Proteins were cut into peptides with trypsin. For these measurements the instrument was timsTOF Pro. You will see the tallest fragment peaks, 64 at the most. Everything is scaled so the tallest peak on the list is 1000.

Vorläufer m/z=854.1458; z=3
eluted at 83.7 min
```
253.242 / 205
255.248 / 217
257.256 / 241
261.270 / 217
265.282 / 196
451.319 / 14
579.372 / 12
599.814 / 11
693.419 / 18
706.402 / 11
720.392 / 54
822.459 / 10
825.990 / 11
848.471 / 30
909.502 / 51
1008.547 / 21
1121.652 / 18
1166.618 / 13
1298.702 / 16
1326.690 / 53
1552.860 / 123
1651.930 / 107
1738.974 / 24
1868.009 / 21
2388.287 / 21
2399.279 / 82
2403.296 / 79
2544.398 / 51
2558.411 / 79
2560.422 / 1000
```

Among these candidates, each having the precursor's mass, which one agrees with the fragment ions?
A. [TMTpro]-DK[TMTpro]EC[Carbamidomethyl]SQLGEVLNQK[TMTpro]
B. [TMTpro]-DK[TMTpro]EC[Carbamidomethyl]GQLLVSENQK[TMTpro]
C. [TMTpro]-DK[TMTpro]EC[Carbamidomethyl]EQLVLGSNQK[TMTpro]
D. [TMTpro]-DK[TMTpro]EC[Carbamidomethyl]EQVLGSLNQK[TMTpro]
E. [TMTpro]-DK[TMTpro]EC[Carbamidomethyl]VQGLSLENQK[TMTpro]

The answer is B, [TMTpro]-DK[TMTpro]EC[Carbamidomethyl]GQLLVSENQK[TMTpro].

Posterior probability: 99%
Labelled peaks:
y1 451.319
y2 579.372
b5^2 599.814
y3 693.419
b7^2 720.392
y4 822.459
parent-NH3^3 848.471
y5 909.502
y6 1008.547
y7 1121.652
a6 1298.702
b6 1326.690
b8 1552.860
b9 1651.930
b10 1738.974
b11 1868.009
parent 2560.422